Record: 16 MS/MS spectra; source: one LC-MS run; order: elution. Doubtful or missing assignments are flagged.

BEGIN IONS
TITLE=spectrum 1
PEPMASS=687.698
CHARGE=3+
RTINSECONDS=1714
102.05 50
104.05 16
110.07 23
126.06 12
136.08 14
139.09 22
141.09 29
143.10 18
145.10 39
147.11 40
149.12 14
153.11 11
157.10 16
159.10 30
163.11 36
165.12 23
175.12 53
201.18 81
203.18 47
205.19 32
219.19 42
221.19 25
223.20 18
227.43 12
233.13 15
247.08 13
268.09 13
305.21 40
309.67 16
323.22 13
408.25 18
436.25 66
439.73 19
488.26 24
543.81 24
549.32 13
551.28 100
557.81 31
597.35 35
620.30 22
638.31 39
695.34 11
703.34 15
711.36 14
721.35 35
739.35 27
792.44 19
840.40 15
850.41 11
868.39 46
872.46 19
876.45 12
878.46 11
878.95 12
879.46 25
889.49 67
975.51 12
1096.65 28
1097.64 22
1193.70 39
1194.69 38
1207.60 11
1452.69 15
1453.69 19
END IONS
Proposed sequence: none found

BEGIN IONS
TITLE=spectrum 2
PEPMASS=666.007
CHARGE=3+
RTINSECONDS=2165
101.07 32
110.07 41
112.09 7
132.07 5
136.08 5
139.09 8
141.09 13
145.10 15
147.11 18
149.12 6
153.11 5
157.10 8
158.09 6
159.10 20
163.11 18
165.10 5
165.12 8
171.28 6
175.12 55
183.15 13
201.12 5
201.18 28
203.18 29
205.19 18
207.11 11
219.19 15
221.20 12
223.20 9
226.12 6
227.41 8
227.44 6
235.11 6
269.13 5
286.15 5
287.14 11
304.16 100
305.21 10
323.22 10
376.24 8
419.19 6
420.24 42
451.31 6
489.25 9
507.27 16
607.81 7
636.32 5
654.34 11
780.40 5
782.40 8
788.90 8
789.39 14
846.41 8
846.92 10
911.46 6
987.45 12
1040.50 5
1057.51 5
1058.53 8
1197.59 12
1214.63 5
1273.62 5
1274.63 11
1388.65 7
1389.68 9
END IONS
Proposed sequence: (+304.21)-N(+0.98)SFQPISNLRDDER
ID confidence: 99%
Intensity explained: 50%
Labelled peaks: 304.16: y2, 175.12: y1, 420.24: b1, 101.07: imm Q, 507.27: b2, 789.39: y13²⁺+i, 987.45: y8-NH3, 1197.59: y10-NH3, 287.14: y2-NH3, 654.34: b3, 207.11: int. SF-CO, 846.92: b12²⁺, 489.25: b2-H2O, 782.40: b4, 788.90: y13²⁺, 112.09: imm R-NH3, 607.81: y10²⁺, 226.12: int. QP, 419.19: y3, 235.11: int. SF, 911.46: b13²⁺, 158.09: y1-NH3, 1214.63: y10, 201.12: int. IS, 286.15: y2-H2O, 780.40: b11-H2O²⁺

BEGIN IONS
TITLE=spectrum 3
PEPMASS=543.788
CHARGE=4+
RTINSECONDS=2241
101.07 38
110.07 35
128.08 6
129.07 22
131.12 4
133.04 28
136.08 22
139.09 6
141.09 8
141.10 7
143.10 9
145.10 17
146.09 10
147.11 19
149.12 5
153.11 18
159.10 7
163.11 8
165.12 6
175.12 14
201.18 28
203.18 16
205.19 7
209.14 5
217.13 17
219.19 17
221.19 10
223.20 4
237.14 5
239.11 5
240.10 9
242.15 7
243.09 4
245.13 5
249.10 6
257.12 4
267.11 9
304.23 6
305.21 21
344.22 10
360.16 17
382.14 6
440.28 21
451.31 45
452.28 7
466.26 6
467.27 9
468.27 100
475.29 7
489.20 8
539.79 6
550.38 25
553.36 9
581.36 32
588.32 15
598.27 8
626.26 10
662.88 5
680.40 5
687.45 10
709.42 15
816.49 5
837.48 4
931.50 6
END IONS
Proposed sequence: (+304.21)-YLQQC(+57.02)PFDEHVK(+304.21)
ID confidence: 99%
Intensity explained: 61%
Labelled peaks: 468.27: b1, 451.31: y1, 101.07: imm Q, 110.07: imm H, 581.36: b2, 133.04: imm C(cam), 550.38: y2, 136.08: imm Y, 440.28: a1, 305.21: cleaved tag, 360.16: int. PFD, 217.13: int. PF-CO, 709.42: b3, 588.32: y7²⁺, 344.22: y3²⁺, 687.45: y3, 267.11: int. EH, 553.36: a2, 242.15: int. LQ, 539.79: y6²⁺, 466.26: y5²⁺, 249.10: int. EH-H2O, 382.14: int. DEH, 931.50: y5, 239.11: int. EH-CO, 245.13: int. PF, 816.49: y4, 837.48: b4, 257.12: int. QQ

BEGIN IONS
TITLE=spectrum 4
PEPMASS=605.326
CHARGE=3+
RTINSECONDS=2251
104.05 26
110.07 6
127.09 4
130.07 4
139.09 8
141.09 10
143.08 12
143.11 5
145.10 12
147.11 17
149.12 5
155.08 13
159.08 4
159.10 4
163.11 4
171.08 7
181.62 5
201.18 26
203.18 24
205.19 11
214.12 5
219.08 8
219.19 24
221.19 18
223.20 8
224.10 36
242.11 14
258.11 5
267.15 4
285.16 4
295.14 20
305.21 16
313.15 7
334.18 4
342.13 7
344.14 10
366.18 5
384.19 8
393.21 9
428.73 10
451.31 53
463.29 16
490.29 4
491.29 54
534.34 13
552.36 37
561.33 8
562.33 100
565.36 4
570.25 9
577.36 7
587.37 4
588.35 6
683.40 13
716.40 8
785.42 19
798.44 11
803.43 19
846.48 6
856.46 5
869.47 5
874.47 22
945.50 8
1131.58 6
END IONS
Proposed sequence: (+304.21)-WAPGSAAADMTK(+304.21)
ID confidence: 99%
Intensity explained: 63%
Labelled peaks: 562.33: b2, 491.29: b1, 451.31: y1, 552.36: y2, 224.10: int. PGS-H2O, 104.05: imm M, 874.47: b6, 785.42: b5-H2O, 803.43: b5, 305.21: cleaved tag, 463.29: a1, 242.11: int. PGS, 155.08: int. PG, 683.40: y3, 534.34: a2, 143.08: int. AA, 798.44: y4, 716.40: b4, 945.50: b7, 384.19: int. PGSAA, 313.15: int. APGS, 1131.58: b9, 846.48: a6, 856.46: b6-H2O, 869.47: y5, 258.11: int. AAD, 214.12: int. AAA, 127.09: int. PG-CO, 159.08: int. SA

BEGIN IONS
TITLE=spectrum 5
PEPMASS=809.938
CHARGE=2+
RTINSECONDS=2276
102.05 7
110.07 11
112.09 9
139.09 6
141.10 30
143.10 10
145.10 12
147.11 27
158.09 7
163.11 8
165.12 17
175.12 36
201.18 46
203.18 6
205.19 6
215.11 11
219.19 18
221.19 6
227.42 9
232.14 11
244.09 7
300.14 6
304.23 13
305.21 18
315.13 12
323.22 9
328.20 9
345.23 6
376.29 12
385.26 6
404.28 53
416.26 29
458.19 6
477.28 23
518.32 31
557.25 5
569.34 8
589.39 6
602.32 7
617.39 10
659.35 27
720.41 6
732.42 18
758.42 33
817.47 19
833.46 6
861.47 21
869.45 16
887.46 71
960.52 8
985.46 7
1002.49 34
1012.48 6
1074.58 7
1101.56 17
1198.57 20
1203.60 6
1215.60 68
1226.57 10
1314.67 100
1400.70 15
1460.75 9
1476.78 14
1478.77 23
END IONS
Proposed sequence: (+304.21)-VNVEE(+14.02)AGGEALGR
ID confidence: 45%
Not ruled out: (+304.21)-VNVE(+14.02)EAGGEALGR (confidence 45%)
Labelled peaks, assuming the first: 1215.60: y12, 404.28: b1, 175.12: y1, 1002.49: y10, 518.32: b2, 416.26: y4, 659.35: y7, 1198.57: y12-NH3, 1101.56: y11, 315.13: int. AGGE, 376.29: a1, 215.11: y2-NH3, 232.14: y2, 617.39: b3, 112.09: imm R-NH3, 328.20: y3-NH3, 960.52: b6, 985.46: y10-NH3, 158.09: y1-NH3, 244.09: int. GGE, 1074.58: b8, 102.05: imm E, 602.32: y6, 589.39: a3, 1203.60: b9, 345.23: y3

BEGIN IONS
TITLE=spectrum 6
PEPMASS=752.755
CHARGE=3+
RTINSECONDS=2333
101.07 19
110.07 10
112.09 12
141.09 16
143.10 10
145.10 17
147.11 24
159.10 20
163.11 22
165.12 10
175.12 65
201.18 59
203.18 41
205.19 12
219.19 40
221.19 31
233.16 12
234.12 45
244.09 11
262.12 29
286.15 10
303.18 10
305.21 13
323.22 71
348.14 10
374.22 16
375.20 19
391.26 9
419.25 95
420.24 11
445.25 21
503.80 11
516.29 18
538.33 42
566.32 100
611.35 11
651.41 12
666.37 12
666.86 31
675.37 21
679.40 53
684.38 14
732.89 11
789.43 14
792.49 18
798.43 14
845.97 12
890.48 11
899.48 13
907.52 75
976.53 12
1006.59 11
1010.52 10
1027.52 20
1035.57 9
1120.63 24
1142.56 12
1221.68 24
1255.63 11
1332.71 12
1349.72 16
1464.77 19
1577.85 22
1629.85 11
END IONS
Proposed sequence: none found

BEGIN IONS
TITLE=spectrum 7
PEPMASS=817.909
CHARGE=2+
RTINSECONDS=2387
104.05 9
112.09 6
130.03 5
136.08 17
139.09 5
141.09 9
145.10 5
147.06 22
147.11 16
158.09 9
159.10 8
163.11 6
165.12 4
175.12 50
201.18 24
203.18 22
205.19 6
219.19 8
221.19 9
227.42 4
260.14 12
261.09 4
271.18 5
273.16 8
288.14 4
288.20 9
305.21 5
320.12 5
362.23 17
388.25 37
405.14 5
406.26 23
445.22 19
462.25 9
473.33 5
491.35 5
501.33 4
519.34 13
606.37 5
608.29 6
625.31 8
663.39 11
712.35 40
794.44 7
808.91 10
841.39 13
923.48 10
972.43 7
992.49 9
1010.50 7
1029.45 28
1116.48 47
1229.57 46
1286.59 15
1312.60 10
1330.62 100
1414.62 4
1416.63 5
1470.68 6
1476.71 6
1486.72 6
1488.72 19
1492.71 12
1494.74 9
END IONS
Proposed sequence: (+304.21)-TLSGMESYC(+71.04)IR
ID confidence: 90%
Intensity explained: 52%
Labelled peaks: 175.12: y1, 1116.48: y9, 1229.57: y10, 712.35: y5, 1029.45: y8, 406.26: b1, 445.22: y3-NH3, 136.08: imm Y, 841.39: y6, 519.34: b2, 260.14: int. C(+71.04)I-CO, 663.39: b4, 923.48: b6, 808.91: parent-H2O²⁺, 462.25: y3, 104.05: imm M, 158.09: y1-NH3, 992.49: b7-H2O, 288.20: y2, 625.31: y4, 794.44: b5, 972.43: y7, 1010.50: b7, 608.29: y4-NH3, 112.09: imm R-NH3, 491.35: a2, 606.37: b3, 271.18: y2-NH3, 405.14: int. SGME, 501.33: b2-H2O, 288.14: int. C(+71.04)I, 261.09: int. ME

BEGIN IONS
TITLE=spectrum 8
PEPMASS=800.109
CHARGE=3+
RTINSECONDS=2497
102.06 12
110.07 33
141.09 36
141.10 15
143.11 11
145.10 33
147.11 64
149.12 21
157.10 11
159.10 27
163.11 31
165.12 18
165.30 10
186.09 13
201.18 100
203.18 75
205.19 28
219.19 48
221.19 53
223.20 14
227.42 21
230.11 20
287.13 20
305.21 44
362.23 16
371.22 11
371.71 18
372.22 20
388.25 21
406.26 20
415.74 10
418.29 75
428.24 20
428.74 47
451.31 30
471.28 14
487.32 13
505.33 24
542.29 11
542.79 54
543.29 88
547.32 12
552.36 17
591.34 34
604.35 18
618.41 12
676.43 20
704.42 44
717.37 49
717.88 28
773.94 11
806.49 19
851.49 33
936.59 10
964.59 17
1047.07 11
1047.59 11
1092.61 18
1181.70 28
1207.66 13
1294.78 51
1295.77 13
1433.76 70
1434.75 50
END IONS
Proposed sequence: (+304.21)-TQGLFLPEDENLREK(+304.21) isolated at M+1
ID confidence: 99%
Intensity explained: 23% | Taxon: Capra hircus
Labelled peaks: 1433.76: y9, 1434.75: b10, 717.37: y9²⁺, 704.42: b4, 591.34: b3, 851.49: b5, 451.31: y1, 676.43: a4, 406.26: b1, 1092.61: y6, 964.59: b6, 1207.66: y7, 102.06: imm E, 773.94: y10²⁺

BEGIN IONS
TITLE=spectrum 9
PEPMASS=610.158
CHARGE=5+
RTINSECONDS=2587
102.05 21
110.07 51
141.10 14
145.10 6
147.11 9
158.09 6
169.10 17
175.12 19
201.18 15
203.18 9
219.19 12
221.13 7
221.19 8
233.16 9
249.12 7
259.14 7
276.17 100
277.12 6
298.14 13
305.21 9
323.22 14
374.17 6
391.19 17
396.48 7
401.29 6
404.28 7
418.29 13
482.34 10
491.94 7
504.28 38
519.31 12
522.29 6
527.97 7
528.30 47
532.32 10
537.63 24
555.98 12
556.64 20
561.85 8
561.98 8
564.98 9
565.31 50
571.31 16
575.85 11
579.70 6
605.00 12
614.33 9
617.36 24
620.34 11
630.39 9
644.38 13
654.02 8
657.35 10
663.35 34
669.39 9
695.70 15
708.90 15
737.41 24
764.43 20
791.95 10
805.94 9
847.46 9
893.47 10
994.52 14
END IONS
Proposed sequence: (+304.21)-LLK(+304.21)PDK(+304.21)EIVQEGDHMIIR
ID confidence: 65%
Labelled peaks: 110.07: imm H, 102.05: imm E, 175.12: y1, 418.29: b1, 482.34: b3²⁺, 532.32: y4, 305.21: cleaved tag, 669.39: y5, 158.09: y1-NH3, 401.29: y3, 579.70: b7³⁺

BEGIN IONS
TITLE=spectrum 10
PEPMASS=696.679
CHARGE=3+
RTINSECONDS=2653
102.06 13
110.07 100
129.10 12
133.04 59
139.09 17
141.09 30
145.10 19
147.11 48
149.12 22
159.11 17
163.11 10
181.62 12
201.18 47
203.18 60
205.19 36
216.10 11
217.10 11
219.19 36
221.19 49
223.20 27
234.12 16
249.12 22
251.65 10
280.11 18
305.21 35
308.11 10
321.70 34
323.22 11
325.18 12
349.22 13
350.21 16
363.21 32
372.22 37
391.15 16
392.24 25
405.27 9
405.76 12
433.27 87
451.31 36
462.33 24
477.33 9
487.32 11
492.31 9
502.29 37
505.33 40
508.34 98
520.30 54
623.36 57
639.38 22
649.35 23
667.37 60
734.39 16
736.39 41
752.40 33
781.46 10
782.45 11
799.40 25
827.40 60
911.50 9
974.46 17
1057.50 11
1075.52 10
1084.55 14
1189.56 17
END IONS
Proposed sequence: (+304.21)-QSFC(+57.02)FTNFEN(+0.98)GK(+304.21)
ID confidence: 99%
Intensity explained: 43%
Labelled peaks: 508.34: y2, 433.27: b1, 827.40: b4, 667.37: b3, 133.04: imm C(cam), 623.36: y3, 520.30: b2, 502.29: b2-H2O, 451.31: y1, 305.21: cleaved tag, 752.40: y4, 799.40: a4, 649.35: b3-H2O, 639.38: a3, 1189.56: b7, 974.46: b5, 734.39: y4-H2O, 102.06: imm E, 1057.50: b6-H2O, 405.27: a1, 492.31: a2

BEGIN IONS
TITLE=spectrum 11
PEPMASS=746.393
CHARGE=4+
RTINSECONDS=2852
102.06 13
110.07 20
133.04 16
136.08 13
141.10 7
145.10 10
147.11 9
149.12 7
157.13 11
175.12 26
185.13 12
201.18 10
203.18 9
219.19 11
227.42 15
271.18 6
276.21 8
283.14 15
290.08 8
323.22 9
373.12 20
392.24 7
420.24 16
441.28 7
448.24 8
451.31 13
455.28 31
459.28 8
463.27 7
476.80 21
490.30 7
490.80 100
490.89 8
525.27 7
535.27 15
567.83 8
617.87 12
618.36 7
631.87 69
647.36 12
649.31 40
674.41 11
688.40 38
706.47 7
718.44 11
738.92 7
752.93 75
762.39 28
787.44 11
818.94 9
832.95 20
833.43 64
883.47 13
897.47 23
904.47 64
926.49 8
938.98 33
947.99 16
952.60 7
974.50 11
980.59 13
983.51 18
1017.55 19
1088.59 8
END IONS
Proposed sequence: (+304.21)-D(+57.02)K(+304.21)APGQLEC(+57.02)ETAIAALNSC(+57.02)LR
ID confidence: 70%
Labelled peaks: 490.80: b3²⁺, 752.93: b8²⁺, 631.87: b6²⁺, 833.43: y7, 904.47: y8, 649.31: y5, 688.40: b7²⁺, 938.98: b11-H2O²⁺, 455.28: b2²⁺, 762.39: y6, 175.12: y1, 897.47: b10²⁺, 832.95: b9²⁺, 1017.55: y9, 983.51: b12²⁺, 947.99: b11²⁺, 133.04: imm C(cam), 283.14: int. PGQ, 535.27: y4, 102.06: imm E, 980.59: b3, 185.13: int. AI, 157.13: int. AI-CO, 974.50: b12-H2O²⁺, 290.08: int. EC(+57.02), 1088.59: y10, 567.83: b5²⁺, 448.24: y3, 525.27: int. PGQLE, 952.60: a3, 271.18: y2-NH3

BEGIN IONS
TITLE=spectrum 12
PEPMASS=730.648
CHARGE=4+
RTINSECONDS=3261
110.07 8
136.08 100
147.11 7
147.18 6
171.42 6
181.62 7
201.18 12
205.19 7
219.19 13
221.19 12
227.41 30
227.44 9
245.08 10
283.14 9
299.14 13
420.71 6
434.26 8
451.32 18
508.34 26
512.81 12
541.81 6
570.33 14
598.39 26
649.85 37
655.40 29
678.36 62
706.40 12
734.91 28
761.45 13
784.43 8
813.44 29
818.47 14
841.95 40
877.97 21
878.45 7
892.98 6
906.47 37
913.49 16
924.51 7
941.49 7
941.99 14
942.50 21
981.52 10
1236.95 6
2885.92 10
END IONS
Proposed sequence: (+304.21)-ETK(+304.21)D(+57.02)TDIVDEAIYYFK(+304.21)
ID confidence: 30%
Not ruled out: (+304.21)-ETK(+304.21)DTD(+57.02)IVDEAIYYFK(+304.21) (confidence 25%); (+304.21)-E(+57.02)TK(+304.21)DTDIVDEAIYYFK(+304.21) (confidence 5%)
Labelled peaks, assuming the first: 136.08: imm Y, 678.36: b6²⁺, 841.95: b9²⁺, 906.47: b10²⁺, 734.91: b7²⁺, 598.39: y2, 942.50: b11²⁺+i, 451.32: y1, 941.99: b11²⁺, 570.33: b4²⁺, 761.45: y3, 706.40: int. TK(+304.21)D(+57.02), 245.08: int. DE, 434.26: b1, 924.51: y4

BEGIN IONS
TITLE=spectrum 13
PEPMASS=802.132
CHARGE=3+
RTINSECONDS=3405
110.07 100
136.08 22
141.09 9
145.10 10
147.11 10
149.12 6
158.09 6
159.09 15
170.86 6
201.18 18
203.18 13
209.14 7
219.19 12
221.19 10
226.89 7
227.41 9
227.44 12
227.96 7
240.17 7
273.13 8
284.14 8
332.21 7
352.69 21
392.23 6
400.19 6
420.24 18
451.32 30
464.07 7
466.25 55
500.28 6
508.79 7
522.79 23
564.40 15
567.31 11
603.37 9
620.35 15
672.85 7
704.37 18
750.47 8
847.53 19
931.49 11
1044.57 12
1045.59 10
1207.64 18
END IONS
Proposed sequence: (+304.21)-DFHINLYHVLPWLK(+304.21) isolated at M+1
ID confidence: 99%
Intensity explained: 64%
Labelled peaks: 110.07: imm H, 466.25: b5²⁺, 451.32: y1, 522.79: b6²⁺, 136.08: imm Y, 352.69: b3²⁺, 847.53: y4, 420.24: b1, 704.37: b3, 1207.64: b7, 159.09: imm W, 564.40: y2, 1044.57: b6, 931.49: b5, 567.31: b2, 284.14: int. PW, 750.47: y3, 672.85: b8²⁺

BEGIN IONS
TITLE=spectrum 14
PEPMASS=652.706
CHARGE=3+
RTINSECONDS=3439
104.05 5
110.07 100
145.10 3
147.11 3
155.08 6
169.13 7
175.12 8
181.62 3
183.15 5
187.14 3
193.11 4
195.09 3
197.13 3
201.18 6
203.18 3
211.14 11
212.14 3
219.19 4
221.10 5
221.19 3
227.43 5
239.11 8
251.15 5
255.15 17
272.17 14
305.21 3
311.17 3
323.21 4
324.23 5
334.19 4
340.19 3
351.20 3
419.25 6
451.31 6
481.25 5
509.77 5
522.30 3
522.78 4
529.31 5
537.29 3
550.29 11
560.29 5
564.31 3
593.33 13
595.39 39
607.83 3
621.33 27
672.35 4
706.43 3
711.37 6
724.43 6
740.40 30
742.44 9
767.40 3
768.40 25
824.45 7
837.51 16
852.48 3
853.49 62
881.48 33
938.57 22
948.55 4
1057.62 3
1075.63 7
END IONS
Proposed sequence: (+304.21)-GM(+57.02)AFLHTLEPLIPR
ID confidence: 65%
Labelled peaks: 110.07: imm H, 853.49: a5, 595.39: y5, 881.48: b5, 740.40: a4, 621.33: b3, 768.40: b4, 938.57: y8, 255.15: y2-NH3, 837.51: y7, 272.17: y2, 593.33: a3, 550.29: b2, 211.14: int. PL, 239.11: int. HT, 175.12: y1, 1075.63: y9, 724.43: y6, 221.10: int. HT-H2O, 560.29: b7²⁺, 529.31: y9-H2O²⁺, 251.15: int. LH, 324.23: int. PLI, 509.77: b6²⁺, 183.15: int. PL-CO, 104.05: imm M, 672.35: b9-H2O²⁺, 706.43: y6-H2O, 522.30: a2, 1057.62: y9-H2O, 340.19: int. LEP, 607.83: b8-H2O²⁺, 305.21: cleaved tag

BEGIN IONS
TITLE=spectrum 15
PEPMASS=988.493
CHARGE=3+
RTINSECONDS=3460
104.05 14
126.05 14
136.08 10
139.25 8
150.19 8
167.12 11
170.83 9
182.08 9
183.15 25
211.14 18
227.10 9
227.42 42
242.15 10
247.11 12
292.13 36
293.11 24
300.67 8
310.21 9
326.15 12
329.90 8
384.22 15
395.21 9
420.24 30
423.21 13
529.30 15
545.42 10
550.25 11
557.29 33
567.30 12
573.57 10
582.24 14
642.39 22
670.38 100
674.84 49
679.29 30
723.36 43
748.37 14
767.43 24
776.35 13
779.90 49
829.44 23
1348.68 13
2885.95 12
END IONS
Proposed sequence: (+304.21)-DHLPPPEEEPLVLMC(+57.02)GPPPMIQY
ID confidence: 90%
Intensity explained: 77%
Labelled peaks: 670.38: b3, 779.90: b11²⁺, 674.84: b9²⁺, 723.36: b10²⁺, 292.13: y2-H2O, 557.29: b2, 679.29: int. PPPEEE, 420.24: b1, 183.15: int. LP-CO, 767.43: b4, 293.11: y2-NH3, 829.44: b12²⁺, 642.39: a3, 211.14: int. LP, 529.30: a2, 384.22: b4²⁺, 582.24: int. PPEEE, 104.05: imm M, 748.37: y6, 1348.68: b9, 326.15: int. PPM, 567.30: int. PPMIQ, 550.25: int. PPPEE, 136.08: imm Y, 242.15: int. IQ, 310.21: int. PLV, 182.08: y1

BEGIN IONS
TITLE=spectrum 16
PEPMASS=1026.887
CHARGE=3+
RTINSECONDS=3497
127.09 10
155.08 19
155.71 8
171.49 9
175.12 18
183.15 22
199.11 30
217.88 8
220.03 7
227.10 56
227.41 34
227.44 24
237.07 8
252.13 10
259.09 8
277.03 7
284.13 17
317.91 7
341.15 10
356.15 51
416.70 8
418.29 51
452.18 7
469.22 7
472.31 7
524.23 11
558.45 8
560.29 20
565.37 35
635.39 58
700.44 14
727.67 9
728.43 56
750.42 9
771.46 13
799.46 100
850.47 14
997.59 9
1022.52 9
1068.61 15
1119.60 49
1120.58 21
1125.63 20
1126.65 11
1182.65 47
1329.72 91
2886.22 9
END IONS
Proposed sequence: (+304.21)-LFYAPTAGGPEELVPIPGN(+0.98)TNYAILR
ID confidence: 55%
Not ruled out: (+304.21)-LFYAPTAGGPEELVPIPGNTN(+0.98)YAILR (confidence 40%)
Labelled peaks, assuming the first: 799.46: b4, 1329.72: y12, 635.39: y5, 728.43: b3, 227.10: int. PE, 356.15: int. PEE, 418.29: b1, 1119.60: y10, 1182.65: b9, 565.37: b2, 199.11: int. PT, 1125.63: b8, 560.29: y10²⁺, 155.08: int. GP, 175.12: y1, 284.13: int. GPE, 1068.61: b7, 850.47: y7, 700.44: a3, 341.15: int. GGPE, 127.09: int. GP-CO, 1022.52: y9, 259.09: int. EE

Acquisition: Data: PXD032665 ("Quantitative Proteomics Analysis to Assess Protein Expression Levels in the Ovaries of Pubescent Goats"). The sample is from Capra hircus. The study compares ovarian protein abundance between prepubertal and pubertal goats of an indigenous breed to find proteins linked to puberty onset. Left ovaries from three prepubertal and three pubertal goats were labelled with iTRAQ, pooled and analysed together by LC-MS/MS. Digestion of the proteins employed trypsin. The instrument in this experiment was Q Exactive HF.